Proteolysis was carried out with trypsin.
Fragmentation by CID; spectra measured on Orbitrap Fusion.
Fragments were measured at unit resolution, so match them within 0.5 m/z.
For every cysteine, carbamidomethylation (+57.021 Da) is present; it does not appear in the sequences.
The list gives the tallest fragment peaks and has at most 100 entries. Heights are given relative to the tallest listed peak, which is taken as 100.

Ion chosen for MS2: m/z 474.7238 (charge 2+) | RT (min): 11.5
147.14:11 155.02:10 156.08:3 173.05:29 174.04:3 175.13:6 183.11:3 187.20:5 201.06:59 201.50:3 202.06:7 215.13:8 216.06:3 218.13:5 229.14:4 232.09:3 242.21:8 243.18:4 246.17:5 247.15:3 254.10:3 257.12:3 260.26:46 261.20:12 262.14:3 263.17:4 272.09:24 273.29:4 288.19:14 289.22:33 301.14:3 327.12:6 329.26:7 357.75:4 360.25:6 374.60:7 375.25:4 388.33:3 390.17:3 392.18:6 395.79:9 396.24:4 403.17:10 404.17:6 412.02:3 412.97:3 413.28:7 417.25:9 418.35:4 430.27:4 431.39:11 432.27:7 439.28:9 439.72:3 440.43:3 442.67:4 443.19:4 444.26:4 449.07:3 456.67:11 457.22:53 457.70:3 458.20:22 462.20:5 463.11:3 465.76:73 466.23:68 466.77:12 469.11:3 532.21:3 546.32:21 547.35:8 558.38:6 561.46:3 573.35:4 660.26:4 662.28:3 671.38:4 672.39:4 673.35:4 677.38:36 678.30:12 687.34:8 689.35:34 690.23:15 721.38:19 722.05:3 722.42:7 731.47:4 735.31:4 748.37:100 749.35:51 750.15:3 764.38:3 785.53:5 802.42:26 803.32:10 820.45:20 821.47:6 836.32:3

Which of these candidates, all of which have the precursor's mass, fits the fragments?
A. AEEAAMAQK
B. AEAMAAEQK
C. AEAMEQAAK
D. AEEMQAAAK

The answer is C.

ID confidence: 99%
Annotated peaks: 147.14 -> y(1), 173.05 -> a(2), 183.11 -> b(2)-H2O, 201.06 -> b(2), 218.13 -> y(2), 254.10 -> b(3)-H2O, 272.09 -> b(3), 289.22 -> y(3), 403.17 -> b(4), 417.25 -> y(4), 439.28 -> y(8)²⁺, 465.76 -> parent-H2O²⁺, 532.21 -> b(5), 546.32 -> y(5), 547.35 -> y(5) 13C, 660.26 -> b(6), 677.38 -> y(6), 678.30 -> y(6) 13C, 748.37 -> y(7), 749.35 -> y(7) 13C, 802.42 -> b(8), 803.32 -> b(8) 13C